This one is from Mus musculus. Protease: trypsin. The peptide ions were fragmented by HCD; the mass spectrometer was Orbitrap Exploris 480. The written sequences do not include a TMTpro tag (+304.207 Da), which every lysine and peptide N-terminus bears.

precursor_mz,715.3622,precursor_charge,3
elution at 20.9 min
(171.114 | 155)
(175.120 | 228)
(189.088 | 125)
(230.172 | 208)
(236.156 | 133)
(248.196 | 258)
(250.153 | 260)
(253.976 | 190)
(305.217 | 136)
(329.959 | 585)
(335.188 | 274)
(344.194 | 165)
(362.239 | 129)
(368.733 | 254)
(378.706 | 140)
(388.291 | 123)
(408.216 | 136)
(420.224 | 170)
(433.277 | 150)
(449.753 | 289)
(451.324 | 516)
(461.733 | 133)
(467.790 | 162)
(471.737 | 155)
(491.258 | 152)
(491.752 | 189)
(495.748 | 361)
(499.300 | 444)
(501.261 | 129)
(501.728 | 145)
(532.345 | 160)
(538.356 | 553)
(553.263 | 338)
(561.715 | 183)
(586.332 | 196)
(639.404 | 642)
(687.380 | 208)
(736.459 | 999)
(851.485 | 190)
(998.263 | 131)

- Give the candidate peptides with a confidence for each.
  GHSTSTDDTSDPTSK
Chance of being right: 0.99
Alternatives: -

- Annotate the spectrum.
  189.088 = internal ST, 250.153 = b2^2+, 305.217 = whole tag, 335.188 = b4-H2O^2+, 344.194 = b4^2+, 362.239 = b1, 368.733 = y4^2+, 378.706 = b5-H2O^2+, 451.324 = y1, 495.748 = b7^2+, 499.300 = b2, 538.356 = y2, 553.263 = b8^2+, 586.332 = b3, 639.404 = y3, 687.380 = b4, 736.459 = y4, 851.485 = y5

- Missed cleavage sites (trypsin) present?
  No site was missed.

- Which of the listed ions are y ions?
  y1, y2, y3, y4 and y5.

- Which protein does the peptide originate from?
  Carboxypeptidase D (Cpd, O89001), residues 885 to 899.